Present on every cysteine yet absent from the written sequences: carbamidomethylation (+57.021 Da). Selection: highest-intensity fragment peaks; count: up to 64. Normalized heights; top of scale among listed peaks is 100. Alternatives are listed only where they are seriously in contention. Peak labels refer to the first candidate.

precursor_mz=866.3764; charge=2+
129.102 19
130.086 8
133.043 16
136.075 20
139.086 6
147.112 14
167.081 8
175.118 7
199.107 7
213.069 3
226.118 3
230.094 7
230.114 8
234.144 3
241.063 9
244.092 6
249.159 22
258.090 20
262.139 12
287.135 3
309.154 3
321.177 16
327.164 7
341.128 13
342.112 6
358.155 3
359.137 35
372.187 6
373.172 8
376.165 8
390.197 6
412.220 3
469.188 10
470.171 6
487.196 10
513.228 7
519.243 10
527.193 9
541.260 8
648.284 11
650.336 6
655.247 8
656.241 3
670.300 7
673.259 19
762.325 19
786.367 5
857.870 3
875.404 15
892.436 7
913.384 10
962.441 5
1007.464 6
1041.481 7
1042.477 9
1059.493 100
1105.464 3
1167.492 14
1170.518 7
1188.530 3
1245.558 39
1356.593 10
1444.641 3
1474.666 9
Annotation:
- 147.112: y1 +K
- 262.139: y2 +D
- 390.197: y3 +Q
- 519.243: y4 +E
- 648.284: y5 +E
- 762.325: y6 +N
- 875.404: y7 +L
- 962.441: y8 +S
- 1059.493: y9 +P
- 1188.530: y10 +E
- 1245.558: y11 +G
- 1474.666: y13 +TQ
- 786.367: y14²⁺ +P
- 258.090: b2 +CP
- 359.137: b3 +T
- 487.196: b4 +Q
- 673.259: b6 +GE
- 129.102: y1-H2O
- 130.086: y1-NH3
- 372.187: y3-H2O
- 373.172: y3-NH3
- 1041.481: y9-H2O
- 1042.477: y9-NH3
- 1170.518: y10-H2O
- 1356.593: y12-NH3
- 341.128: b3-H2O
- 469.188: b4-H2O
- 470.171: b4-NH3
- 527.193: b5-NH3
- 655.247: b6-H2O
- 656.241: b6-NH3
- 133.043: a1
- 230.094: a2
- 857.870: p-NH3²⁺
- 199.107: int(PT)
- 230.114: int(TQ)
- 244.092: int(NE)
- 287.135: int(TQG)
- 309.154: int(PTQ-H2O)
- 327.164: int(PTQ)
- 412.220: int(PSLN)
- 513.228: int(PTQGE)
- 541.260: int(PSLNE)
- 670.300: int(PSLNEE)
Ranking:
- CPTQGEPSLNEEQDK: 0.99
PTMs: only the fixed ones
Monoisotopic mass: 1730.7417 Da
Precursor neutral mass: 1730.738 Da
Stretches of unproven order: none

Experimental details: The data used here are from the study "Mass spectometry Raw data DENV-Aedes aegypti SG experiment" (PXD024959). The study's record names Aedes aegypti and Dengue virus. The peptides result from digestion with trypsin.